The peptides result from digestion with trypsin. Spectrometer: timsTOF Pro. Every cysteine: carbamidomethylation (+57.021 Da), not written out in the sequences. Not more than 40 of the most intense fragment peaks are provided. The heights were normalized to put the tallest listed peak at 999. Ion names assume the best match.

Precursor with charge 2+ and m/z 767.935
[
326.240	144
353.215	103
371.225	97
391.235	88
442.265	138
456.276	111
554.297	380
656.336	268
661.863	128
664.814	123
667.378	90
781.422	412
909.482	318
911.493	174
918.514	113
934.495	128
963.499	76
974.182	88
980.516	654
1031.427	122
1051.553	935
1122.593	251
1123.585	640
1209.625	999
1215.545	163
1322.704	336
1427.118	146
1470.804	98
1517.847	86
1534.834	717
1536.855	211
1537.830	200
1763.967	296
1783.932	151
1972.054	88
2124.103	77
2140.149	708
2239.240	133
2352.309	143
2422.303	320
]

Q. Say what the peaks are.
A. {"y3 +MLK": 391.235, "y4 +Y": 554.297, "y5 +I": 667.378, "y6 +N": 781.422, "y7 +Q": 909.482, "y8 +A": 980.516, "y9 +A": 1051.553, "y10 +A": 1122.593, "y11 +S": 1209.625, "y12 +I": 1322.704, "y12++": 661.863, "b3 +VLI": 326.240, "y8-NH3": 963.499}

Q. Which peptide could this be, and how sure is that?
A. VLISAAAQNIYMLK (confidence 99%)